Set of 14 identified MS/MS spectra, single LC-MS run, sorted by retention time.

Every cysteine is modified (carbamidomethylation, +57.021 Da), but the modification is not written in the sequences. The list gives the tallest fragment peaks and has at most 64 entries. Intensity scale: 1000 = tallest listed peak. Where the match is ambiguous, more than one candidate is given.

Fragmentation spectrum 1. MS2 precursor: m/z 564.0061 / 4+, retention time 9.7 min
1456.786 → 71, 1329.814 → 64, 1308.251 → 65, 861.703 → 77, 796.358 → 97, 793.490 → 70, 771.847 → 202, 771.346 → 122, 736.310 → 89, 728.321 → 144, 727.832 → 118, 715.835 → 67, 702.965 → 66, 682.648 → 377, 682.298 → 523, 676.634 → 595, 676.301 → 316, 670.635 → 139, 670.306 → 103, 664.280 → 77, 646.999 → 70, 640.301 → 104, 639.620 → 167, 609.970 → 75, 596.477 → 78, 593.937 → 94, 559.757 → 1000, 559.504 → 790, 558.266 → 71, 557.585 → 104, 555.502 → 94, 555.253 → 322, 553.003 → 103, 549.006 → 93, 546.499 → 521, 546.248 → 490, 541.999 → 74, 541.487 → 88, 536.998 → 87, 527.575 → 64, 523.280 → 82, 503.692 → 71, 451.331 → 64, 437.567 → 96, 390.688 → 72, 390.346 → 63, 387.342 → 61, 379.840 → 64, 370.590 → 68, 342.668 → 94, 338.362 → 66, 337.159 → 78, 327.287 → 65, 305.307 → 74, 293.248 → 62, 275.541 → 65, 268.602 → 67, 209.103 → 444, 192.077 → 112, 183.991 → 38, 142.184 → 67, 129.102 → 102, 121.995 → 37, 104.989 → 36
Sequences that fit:
- AHQHTHSKERPFSCGECGK (high, 90%)
Order not shown by the fragments: T5-H6, K8-G18
Ion assignments: 129.102 -> y1-H2O | 209.103 -> b2 | 337.159 -> b3 | 546.248 -> y18(4+) | 546.499 -> y18(4+) isotope | 559.504 -> precursor-H2O(4+) | 559.757 -> precursor-NH3(4+) | 593.937 -> y15(3+) | 639.620 -> y16(3+) | 682.298 -> y17(3+) | 702.965 -> b18(3+) | 727.832 -> y12(2+) | 771.346 -> y13(2+) | 771.847 -> y13(2+) isotope

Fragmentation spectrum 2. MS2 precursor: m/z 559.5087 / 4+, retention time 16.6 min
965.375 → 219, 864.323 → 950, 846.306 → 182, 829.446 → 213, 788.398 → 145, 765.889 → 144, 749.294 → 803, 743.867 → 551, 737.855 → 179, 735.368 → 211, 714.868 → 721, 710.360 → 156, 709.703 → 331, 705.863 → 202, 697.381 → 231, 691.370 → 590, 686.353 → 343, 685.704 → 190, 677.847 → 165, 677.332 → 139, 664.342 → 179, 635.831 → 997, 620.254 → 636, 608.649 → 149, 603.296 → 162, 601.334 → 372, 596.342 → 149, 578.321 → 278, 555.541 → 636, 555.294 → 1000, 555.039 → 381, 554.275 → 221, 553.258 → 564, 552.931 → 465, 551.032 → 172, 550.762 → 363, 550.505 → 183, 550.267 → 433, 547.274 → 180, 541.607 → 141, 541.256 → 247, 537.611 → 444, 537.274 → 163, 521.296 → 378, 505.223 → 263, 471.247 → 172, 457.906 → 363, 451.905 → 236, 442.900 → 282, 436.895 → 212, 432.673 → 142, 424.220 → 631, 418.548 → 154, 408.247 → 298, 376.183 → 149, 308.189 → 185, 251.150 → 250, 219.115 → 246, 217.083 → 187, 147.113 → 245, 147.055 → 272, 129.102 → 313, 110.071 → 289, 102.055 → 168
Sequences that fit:
- HLVHKLSPENDTDEDENDK (very high, 99%)
Order not shown by the fragments: H1-L2, V3-K5, L6-S7, P8-E9, N17-D18
Ion assignments: 102.055 -> imm E | 110.071 -> imm H | 129.102 -> y1-H2O | 147.113 -> y1 | 217.083 -> int DT | 251.150 -> b2 | 308.189 -> b5(2+) | 376.183 -> y3 | 408.247 -> b7(2+) | 424.220 -> b11(3+) | 457.906 -> b12(3+) | 505.223 -> y4 | 521.296 -> b9(2+) | 578.321 -> b10(2+) | 620.254 -> y5 | 635.831 -> b11(2+) | 677.847 -> b12-NH3(2+) | 686.353 -> b12(2+) | 743.867 -> b13(2+) | 749.294 -> y6 | 846.306 -> y7-H2O | 864.323 -> y7 | 965.375 -> y8

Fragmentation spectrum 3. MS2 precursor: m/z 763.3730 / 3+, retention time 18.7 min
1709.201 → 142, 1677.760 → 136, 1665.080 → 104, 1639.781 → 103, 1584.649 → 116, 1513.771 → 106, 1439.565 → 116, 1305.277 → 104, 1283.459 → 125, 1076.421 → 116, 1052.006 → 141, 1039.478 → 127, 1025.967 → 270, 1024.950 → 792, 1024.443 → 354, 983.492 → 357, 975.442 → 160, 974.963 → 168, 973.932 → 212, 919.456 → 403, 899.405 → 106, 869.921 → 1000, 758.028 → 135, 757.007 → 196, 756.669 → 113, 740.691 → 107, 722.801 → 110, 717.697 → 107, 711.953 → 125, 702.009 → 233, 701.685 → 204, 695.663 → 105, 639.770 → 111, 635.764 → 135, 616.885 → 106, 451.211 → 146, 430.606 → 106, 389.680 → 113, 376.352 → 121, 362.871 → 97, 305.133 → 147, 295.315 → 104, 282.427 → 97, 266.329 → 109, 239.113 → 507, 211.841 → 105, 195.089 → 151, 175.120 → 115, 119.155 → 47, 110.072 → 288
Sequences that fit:
- GQHQVPQHRGHVCYLGVCR (high, 90%)
Order not shown by the fragments: G1-Q2, P6-C18
Ion assignments: 110.072 -> imm H | 175.120 -> y1 | 305.133 -> b3-H2O | 451.211 -> b4 | 701.685 -> y17(3+) | 869.921 -> y14(2+) | 919.456 -> y15(2+) | 974.963 -> y16-NH3(2+) | 983.492 -> y16(2+) | 1052.006 -> y17(2+)

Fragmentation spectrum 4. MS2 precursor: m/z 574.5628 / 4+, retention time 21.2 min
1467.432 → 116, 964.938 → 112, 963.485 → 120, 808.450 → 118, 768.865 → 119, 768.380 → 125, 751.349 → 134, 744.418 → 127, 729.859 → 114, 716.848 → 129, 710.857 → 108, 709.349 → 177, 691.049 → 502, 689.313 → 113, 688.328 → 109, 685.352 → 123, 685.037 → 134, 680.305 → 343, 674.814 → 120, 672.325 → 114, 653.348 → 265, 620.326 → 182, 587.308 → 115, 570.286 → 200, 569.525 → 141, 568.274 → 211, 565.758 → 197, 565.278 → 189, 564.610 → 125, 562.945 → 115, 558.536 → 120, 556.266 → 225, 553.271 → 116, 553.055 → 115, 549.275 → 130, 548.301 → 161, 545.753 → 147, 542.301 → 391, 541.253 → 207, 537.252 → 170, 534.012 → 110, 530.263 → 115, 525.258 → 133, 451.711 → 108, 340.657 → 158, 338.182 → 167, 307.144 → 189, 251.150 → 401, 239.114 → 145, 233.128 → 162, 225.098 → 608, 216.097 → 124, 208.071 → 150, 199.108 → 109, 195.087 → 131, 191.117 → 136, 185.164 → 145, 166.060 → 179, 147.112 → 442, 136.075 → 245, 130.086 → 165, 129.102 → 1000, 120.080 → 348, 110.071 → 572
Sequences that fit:
- SHLVVHHRIHTGLKPFECK (high, 90%)
Order not shown by the fragments: S1-H2, H6-L13, P15-E17
Ion assignments: 110.071 -> imm H | 120.080 -> imm F | 129.102 -> y1-H2O | 130.086 -> y1-NH3 | 147.112 -> y1 | 225.098 -> b2 | 307.144 -> y2 | 338.182 -> b3 | 340.657 -> y5(2+) | 587.308 -> y14(3+) | 620.326 -> y15(3+) | 653.348 -> y16(3+) | 680.305 -> y5 | 691.049 -> y17(3+) | 744.418 -> b13(2+)

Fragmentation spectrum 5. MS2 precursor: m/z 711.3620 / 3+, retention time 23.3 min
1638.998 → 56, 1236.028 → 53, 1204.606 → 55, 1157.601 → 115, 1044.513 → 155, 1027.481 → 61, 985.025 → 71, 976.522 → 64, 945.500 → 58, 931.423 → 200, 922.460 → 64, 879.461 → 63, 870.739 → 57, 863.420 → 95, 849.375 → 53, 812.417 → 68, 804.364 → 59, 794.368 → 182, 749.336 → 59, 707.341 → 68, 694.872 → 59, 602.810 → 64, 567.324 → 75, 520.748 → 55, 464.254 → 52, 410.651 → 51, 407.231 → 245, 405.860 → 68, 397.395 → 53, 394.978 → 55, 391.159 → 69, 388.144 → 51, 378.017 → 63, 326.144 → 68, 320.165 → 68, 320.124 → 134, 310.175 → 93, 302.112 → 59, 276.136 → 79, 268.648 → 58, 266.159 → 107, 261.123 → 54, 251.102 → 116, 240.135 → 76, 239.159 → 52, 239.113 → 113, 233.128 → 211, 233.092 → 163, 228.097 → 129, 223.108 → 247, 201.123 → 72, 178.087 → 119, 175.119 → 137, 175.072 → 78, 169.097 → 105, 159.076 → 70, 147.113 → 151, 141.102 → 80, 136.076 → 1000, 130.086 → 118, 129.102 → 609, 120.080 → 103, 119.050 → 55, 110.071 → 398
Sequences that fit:
- YSSALSTHKIIHSGENPYK (very high, 99%)
Order not shown by the fragments: S3-K9, G14-N16
Ion assignments: 110.071 -> imm H | 129.102 -> y1-H2O | 130.086 -> y1-NH3 | 136.076 -> imm Y | 147.113 -> y1 | 159.076 -> int SA | 175.072 -> int SS | 201.123 -> int LS | 223.108 -> a2 | 233.092 -> b2-H2O | 233.128 -> int PY-CO | 239.113 -> int TH | 251.102 -> b2 | 261.123 -> int PY | 266.159 -> int HK | 310.175 -> y2 | 320.124 -> b3-H2O | 326.144 -> int STH | 388.144 -> int SGEN | 391.159 -> b4-H2O | 407.231 -> y3 | 707.341 -> y6 | 794.368 -> y7 | 863.420 -> b16(2+) | 931.423 -> y8 | 985.025 -> y18(2+) | 1027.481 -> y9-NH3 | 1044.513 -> y9 | 1157.601 -> y10

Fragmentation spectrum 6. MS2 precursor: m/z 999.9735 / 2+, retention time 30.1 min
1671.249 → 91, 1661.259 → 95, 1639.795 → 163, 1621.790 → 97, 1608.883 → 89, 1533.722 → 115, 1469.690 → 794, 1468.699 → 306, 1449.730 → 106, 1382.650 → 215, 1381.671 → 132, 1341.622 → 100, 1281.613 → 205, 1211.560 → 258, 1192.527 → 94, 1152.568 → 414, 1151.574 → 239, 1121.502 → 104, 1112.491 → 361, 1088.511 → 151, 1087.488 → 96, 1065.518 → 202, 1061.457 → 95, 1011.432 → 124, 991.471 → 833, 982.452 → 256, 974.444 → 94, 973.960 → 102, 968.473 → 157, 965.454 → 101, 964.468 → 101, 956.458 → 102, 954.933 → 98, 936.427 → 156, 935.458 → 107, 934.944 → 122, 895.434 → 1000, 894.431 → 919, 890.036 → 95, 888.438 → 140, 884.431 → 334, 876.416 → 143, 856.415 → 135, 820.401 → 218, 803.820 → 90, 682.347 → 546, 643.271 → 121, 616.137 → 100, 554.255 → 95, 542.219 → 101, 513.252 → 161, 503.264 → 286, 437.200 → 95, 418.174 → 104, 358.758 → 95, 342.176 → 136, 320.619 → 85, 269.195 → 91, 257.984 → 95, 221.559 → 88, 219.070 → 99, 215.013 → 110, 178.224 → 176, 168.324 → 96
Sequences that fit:
- MTGAGISTESGIPDYRSEK (high, 90%)
Order not shown by the fragments: M1-G5, T8-E9, S10-I12, P13-D14, Y15-K19
Ion assignments: 418.174 -> b5 | 513.252 -> b6-H2O | 682.347 -> y5 | 876.416 -> y7-H2O | 894.431 -> y7 | 895.434 -> y7 isotope | 974.444 -> b11-H2O | 991.471 -> precursor-NH3(2+) | 1087.488 -> b12-H2O | 1151.574 -> y10 | 1381.671 -> y12 | 1468.699 -> y13 | 1621.790 -> y15-NH3

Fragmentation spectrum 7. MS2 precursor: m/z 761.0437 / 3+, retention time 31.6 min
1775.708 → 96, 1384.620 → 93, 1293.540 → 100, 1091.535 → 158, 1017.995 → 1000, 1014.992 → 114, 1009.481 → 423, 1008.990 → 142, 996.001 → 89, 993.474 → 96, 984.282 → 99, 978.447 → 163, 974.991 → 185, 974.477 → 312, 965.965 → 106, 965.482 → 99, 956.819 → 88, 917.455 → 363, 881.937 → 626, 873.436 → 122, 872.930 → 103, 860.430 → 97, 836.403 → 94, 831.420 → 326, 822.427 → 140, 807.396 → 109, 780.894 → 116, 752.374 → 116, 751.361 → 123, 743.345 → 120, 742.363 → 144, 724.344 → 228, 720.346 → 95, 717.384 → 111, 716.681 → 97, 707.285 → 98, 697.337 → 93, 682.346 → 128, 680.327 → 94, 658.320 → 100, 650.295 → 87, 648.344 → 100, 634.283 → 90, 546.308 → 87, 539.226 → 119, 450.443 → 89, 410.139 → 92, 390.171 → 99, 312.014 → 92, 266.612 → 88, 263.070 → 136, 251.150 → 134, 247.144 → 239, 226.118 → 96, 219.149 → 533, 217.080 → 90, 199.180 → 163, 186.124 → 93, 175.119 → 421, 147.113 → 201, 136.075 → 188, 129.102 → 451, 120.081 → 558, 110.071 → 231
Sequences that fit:
- VFSNATTIANHWRIHNEDR (very high, 99%)
Order not shown by the fragments: A9-D18
Ion assignments: 110.071 -> imm H | 120.081 -> imm F | 175.119 -> y1 | 219.149 -> a2 | 247.144 -> b2 | 251.150 -> int IH | 680.327 -> y10-NH3(2+) | 724.344 -> y11(2+) | 780.894 -> y12(2+) | 831.420 -> y13(2+) | 872.930 -> y14-H2O(2+) | 873.436 -> y14-NH3(2+) | 881.937 -> y14(2+) | 917.455 -> y15(2+) | 965.482 -> y16-H2O(2+) | 965.965 -> y16-NH3(2+) | 974.477 -> y16(2+) | 1008.990 -> y17-H2O(2+) | 1009.481 -> y17-NH3(2+) | 1017.995 -> y17(2+) | 1091.535 -> y18(2+)

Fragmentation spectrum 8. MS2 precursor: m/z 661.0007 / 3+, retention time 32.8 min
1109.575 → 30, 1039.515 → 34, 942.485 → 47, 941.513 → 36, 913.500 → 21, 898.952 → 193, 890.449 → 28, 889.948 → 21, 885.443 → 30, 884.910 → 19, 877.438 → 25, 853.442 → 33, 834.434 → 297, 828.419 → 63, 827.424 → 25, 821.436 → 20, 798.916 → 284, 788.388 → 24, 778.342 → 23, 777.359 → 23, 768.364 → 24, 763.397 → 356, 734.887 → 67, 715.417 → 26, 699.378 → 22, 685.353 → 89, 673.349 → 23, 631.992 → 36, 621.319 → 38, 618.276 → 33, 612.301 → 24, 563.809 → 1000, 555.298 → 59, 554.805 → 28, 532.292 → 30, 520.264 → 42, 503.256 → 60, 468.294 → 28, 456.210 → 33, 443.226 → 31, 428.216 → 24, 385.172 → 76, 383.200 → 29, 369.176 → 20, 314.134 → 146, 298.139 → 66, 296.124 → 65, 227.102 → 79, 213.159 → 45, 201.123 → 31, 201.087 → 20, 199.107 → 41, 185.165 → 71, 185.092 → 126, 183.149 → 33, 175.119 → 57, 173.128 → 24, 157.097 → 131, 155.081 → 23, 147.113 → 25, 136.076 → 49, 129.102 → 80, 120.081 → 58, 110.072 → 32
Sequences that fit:
- SPEAAGVQDPSLRWSPGAR (very high, 99%)
Order not shown by the fragments: P10-A18
Ion assignments: 155.081 -> int PG | 157.097 -> a2 | 173.128 -> int SL-CO | 175.119 -> y1 | 185.092 -> b2 | 199.107 -> int PE-CO | 201.087 -> int EA | 201.123 -> int SL | 227.102 -> int PE | 296.124 -> b3-H2O | 298.139 -> int PEA | 314.134 -> b3 | 369.176 -> int PEAA | 383.200 -> y4-NH3 | 385.172 -> b4 | 428.216 -> a5 | 456.210 -> b5 | 554.805 -> y10-H2O(2+) | 555.298 -> y10-NH3(2+) | 563.809 -> y10(2+) | 612.301 -> b7 | 621.319 -> y11(2+) | 631.992 -> y18(3+) | 685.353 -> y12(2+) | 734.887 -> y13(2+) | 763.397 -> y14(2+) | 798.916 -> y15(2+) | 834.434 -> y16(2+) | 889.948 -> y17-H2O(2+) | 890.449 -> y17-NH3(2+) | 898.952 -> y17(2+) | 1109.575 -> y10-NH3

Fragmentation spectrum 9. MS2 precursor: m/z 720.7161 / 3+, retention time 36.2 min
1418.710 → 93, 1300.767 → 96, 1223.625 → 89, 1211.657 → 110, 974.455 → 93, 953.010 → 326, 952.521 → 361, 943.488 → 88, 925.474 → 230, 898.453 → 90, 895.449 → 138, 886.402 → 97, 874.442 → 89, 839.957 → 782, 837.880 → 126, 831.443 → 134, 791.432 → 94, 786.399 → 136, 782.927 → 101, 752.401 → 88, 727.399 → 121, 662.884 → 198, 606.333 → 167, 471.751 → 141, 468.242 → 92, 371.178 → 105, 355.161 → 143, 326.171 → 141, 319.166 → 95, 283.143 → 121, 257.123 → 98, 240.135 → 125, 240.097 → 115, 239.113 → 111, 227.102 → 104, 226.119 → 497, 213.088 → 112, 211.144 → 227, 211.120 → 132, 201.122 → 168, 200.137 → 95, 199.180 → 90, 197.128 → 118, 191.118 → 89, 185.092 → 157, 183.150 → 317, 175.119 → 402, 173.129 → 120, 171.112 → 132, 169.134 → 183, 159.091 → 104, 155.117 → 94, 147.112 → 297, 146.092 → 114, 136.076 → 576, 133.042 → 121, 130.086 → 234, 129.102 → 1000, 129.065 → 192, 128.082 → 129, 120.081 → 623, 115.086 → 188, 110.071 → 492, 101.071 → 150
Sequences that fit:
- QQPQPQELGVIPCVGRPTR (high, 90%)
Order not shown by the fragments: P3-Q4, G9-I11, P12-T18
Ion assignments: 101.071 -> a1 | 133.042 -> imm C(cam) | 175.119 -> y1 | 239.113 -> b2-H2O | 240.097 -> b2-NH3 | 257.123 -> b2 | 355.161 -> int PQE | 371.178 -> int IPC | 468.242 -> int PQEL | 471.751 -> y8(2+) | 606.333 -> y11(2+) | 662.884 -> y12(2+) | 727.399 -> y13(2+) | 782.927 -> y14-NH3(2+) | 791.432 -> y14(2+) | 831.443 -> y15-NH3(2+) | 839.957 -> y15(2+) | 925.474 -> y8-NH3 | 943.488 -> y17-H2O(2+) | 952.521 -> y17(2+) | 1211.657 -> y11

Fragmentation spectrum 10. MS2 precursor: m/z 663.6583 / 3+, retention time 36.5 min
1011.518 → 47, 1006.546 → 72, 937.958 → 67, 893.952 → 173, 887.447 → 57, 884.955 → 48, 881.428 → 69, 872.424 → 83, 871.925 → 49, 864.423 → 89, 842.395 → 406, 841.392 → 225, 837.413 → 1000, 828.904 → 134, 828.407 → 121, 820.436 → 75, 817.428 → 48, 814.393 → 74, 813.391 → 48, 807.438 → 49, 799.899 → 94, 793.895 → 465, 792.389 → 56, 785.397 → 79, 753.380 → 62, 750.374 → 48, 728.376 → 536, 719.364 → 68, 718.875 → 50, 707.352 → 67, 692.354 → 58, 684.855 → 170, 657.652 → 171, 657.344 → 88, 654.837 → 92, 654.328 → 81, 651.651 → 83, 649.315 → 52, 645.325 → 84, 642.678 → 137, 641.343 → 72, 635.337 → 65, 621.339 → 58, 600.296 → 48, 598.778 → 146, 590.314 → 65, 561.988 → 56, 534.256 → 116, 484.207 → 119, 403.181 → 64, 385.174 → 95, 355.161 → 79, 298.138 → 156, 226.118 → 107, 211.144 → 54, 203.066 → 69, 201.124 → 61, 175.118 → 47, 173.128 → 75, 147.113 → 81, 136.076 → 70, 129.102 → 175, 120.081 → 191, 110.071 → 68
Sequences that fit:
- DSLSMSSFQSVKSISNSGK (very high, 99%)
Order not shown by the fragments: D1-S2, F8-Q9, S10-K12, S13-G18
Ion assignments: 120.081 -> imm F | 129.102 -> y1-H2O | 147.113 -> y1 | 173.128 -> int SL-CO | 201.124 -> int SL | 203.066 -> b2 | 298.138 -> b3-H2O | 385.174 -> b4-H2O | 403.181 -> b4 | 641.343 -> y12(2+) | 649.315 -> b12(2+) | 657.652 -> precursor-H2O(3+) | 684.855 -> y13(2+) | 692.354 -> y7 | 719.364 -> y14-H2O(2+) | 728.376 -> y14(2+) | 793.895 -> y15(2+) | 828.407 -> y16-H2O(2+) | 828.904 -> y16-NH3(2+) | 837.413 -> y16(2+) | 841.392 -> b16-NH3(2+) | 884.955 -> y17-H2O(2+) | 893.952 -> y17(2+) | 1006.546 -> y10

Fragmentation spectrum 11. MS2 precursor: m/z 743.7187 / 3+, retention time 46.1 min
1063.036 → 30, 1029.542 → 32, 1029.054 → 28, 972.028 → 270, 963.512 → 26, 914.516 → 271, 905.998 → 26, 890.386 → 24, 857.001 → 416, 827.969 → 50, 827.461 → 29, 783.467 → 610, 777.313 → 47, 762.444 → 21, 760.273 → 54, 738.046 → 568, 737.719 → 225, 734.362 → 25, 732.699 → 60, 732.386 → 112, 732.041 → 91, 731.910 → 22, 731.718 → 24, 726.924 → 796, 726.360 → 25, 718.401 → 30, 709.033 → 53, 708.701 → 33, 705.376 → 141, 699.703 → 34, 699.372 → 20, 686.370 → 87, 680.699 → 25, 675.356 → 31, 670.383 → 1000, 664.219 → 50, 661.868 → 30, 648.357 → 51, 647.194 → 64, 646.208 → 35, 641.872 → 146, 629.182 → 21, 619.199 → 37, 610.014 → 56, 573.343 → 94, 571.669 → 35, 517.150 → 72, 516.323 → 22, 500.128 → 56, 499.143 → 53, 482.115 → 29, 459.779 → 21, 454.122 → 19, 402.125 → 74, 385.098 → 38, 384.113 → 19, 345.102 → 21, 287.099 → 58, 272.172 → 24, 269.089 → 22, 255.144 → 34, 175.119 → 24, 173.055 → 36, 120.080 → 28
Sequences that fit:
- DGNDDFLLGHNLRTYIIPR (very high, 99%)
Order not shown by the fragments: T14-I17
Ion assignments: 120.080 -> imm F | 173.055 -> b2 | 175.119 -> y1 | 255.144 -> y2-NH3 | 269.089 -> b3-H2O | 272.172 -> y2 | 287.099 -> b3 | 345.102 -> int NDD | 384.113 -> b4-H2O | 385.098 -> b4-NH3 | 402.125 -> b4 | 459.779 -> y7(2+) | 499.143 -> b5-H2O | 500.128 -> b5-NH3 | 516.323 -> y8(2+) | 517.150 -> b5 | 573.343 -> y9(2+) | 641.872 -> y10(2+) | 646.208 -> b6-H2O | 647.194 -> b6-NH3 | 648.357 -> y16(3+) | 661.868 -> y11-NH3(2+) | 664.219 -> b6 | 670.383 -> y11(2+) | 686.370 -> y17(3+) | 705.376 -> y18(3+) | 726.924 -> y12(2+) | 737.719 -> precursor-H2O(3+) | 738.046 -> precursor-NH3(3+) | 760.273 -> b7-NH3 | 762.444 -> y6 | 777.313 -> b7 | 783.467 -> y13(2+) | 857.001 -> y14(2+) | 890.386 -> b8 | 905.998 -> y15-NH3(2+) | 914.516 -> y15(2+) | 963.512 -> y16-NH3(2+) | 972.028 -> y16(2+) | 1029.054 -> y17(2+)

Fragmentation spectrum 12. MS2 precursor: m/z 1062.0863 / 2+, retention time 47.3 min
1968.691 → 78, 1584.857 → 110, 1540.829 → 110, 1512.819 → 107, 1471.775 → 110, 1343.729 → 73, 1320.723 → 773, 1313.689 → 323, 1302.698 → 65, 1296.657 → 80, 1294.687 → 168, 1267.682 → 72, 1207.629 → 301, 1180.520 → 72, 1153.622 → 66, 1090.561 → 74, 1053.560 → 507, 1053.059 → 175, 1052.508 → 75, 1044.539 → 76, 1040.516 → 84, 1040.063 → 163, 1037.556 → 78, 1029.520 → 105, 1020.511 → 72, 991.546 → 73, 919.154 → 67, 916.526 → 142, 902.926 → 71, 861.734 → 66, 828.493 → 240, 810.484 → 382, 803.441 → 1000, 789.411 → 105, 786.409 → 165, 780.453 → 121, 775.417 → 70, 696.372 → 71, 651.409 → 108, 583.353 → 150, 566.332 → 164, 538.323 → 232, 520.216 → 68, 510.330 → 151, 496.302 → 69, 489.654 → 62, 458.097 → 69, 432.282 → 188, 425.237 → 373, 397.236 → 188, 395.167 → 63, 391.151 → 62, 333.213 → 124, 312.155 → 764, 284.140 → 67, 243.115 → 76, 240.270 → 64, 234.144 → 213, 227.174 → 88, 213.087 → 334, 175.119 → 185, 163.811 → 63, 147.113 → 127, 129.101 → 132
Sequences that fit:
- RVTAFLDIPGQDNLPPLTR (high, 90%)
Order not shown by the fragments: R1-D7, P9-G10, Q11-D12, N13-L14, P15-T18
Ion assignments: 175.119 -> y1 | 566.332 -> y5-NH3 | 583.353 -> y5 | 786.409 -> b7-NH3 | 803.441 -> b7 | 810.484 -> y7 | 916.526 -> b8 | 1053.059 -> precursor-H2O(2+) | 1053.560 -> y9 | 1207.629 -> y11 | 1296.657 -> b12-NH3 | 1302.698 -> y12-H2O | 1313.689 -> b12 | 1320.723 -> y12 | 1512.819 -> a14 | 1540.829 -> b14

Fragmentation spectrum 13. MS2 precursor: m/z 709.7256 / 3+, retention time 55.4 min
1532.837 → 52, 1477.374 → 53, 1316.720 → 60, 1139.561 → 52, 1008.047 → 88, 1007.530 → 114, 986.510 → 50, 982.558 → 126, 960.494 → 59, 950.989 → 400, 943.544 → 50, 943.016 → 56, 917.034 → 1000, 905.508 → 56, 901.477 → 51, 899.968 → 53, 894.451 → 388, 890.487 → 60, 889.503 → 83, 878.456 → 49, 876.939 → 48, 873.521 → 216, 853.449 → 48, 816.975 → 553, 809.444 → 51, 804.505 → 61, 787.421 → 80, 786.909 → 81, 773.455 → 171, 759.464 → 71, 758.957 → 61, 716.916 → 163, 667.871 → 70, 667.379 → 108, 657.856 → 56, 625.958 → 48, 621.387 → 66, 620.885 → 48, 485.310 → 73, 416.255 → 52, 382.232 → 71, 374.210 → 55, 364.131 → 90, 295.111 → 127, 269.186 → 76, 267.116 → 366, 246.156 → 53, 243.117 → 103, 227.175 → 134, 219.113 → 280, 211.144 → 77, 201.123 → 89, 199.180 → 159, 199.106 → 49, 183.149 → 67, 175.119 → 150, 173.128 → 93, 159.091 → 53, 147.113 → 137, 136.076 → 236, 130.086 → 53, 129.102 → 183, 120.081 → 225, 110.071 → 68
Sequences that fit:
- YMSISLVTAIAVDRYVAVR (very high, 99%)
Order not shown by the fragments: T8-D13, R14-V18
Ion assignments: 136.076 -> imm Y | 173.128 -> int SI-CO | 175.119 -> y1 | 201.123 -> int SI | 267.116 -> a2 | 295.111 -> b2 | 364.131 -> b3-H2O | 382.232 -> y6(2+) | 667.379 -> y12(2+) | 716.916 -> y13(2+) | 773.455 -> y14(2+) | 816.975 -> y15(2+) | 873.521 -> y16(2+) | 917.034 -> y17(2+) | 982.558 -> y18(2+) | 1316.720 -> y12-NH3

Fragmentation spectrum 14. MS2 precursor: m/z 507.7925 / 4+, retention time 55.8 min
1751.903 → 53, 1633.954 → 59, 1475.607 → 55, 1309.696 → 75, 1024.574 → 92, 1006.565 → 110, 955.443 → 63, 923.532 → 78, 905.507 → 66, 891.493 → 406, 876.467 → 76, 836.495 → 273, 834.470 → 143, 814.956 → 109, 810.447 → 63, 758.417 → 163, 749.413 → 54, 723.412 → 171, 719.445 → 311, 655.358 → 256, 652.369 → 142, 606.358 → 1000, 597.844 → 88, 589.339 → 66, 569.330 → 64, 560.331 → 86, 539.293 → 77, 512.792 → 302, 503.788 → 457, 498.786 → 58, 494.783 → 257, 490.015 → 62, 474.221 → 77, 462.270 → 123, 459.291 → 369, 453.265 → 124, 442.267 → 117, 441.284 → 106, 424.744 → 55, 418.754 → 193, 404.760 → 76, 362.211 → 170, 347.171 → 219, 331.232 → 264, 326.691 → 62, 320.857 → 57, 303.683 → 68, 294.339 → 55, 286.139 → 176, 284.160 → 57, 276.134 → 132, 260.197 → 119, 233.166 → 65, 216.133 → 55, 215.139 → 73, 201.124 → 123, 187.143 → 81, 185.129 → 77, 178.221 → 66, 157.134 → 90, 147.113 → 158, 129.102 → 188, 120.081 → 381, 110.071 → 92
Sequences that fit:
- SKVSHLAISTLGDLFQALK (very high, 99%)
Order not shown by the fragments: S1-K2, V3-H5
Ion assignments: 110.071 -> imm H | 120.081 -> imm F | 129.102 -> y1-H2O | 147.113 -> y1 | 157.134 -> int LA-CO | 185.129 -> int LA | 187.143 -> int TL-CO | 201.124 -> int IS | 215.139 -> int TL | 216.133 -> b2 | 260.197 -> y2 | 276.134 -> int FQ | 286.139 -> int LGD | 303.683 -> y5(2+) | 326.691 -> b6(2+) | 331.232 -> y3 | 347.171 -> int FQA | 362.211 -> b7(2+) | 418.754 -> b8(2+) | 441.284 -> y4-H2O | 442.267 -> y4-NH3 | 453.265 -> b9-H2O(2+) | 459.291 -> y4 | 462.270 -> b9(2+) | 503.788 -> b10-H2O(2+) | 512.792 -> b10(2+) | 539.293 -> b5 | 560.331 -> b11-H2O(2+) | 569.330 -> b11(2+) | 589.339 -> y5-NH3 | 597.844 -> b12(2+) | 606.358 -> y5 | 652.369 -> b6 | 655.358 -> b13(2+) | 719.445 -> y6 | 723.412 -> b7 | 834.470 -> y7 | 836.495 -> b8 | 876.467 -> b17-NH3(2+) | 891.493 -> y8 | 905.507 -> b9-H2O | 923.532 -> b9 | 1006.565 -> b10-H2O | 1024.574 -> b10 | 1309.696 -> b13

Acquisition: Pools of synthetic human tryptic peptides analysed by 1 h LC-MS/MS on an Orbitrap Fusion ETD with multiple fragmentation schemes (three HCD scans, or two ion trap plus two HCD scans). Precursor fragmentation: HCD. Sample: chemically synthesised peptides.